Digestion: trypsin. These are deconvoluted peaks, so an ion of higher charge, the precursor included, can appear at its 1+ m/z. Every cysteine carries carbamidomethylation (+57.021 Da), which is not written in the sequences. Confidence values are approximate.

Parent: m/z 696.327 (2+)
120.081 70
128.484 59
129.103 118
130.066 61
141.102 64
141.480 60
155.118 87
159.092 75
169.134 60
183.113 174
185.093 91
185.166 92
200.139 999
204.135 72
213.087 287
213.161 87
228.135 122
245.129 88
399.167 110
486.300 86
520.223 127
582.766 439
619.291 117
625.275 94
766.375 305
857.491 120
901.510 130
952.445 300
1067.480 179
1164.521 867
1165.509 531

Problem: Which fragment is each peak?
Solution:
y4 520.223
y5 +V 619.291
y6 +F 766.375
y7 +W 952.445
y8 +D 1067.480
y9 +P 1164.521
y9^2 582.766
b2 +NL 228.135
y1-H2O 129.103
a2 200.139
int PD-CO 185.093
int PD 213.087
int PDW 399.167
Imm-F 120.081
Imm-W 159.092

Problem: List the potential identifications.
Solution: NLPDWFVEDEK [very strong, 99%]

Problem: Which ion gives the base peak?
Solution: The peak at m/z 200.139 is a2: the first 2 residues (NL), charge 1+, minus CO.

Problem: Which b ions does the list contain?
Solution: b2.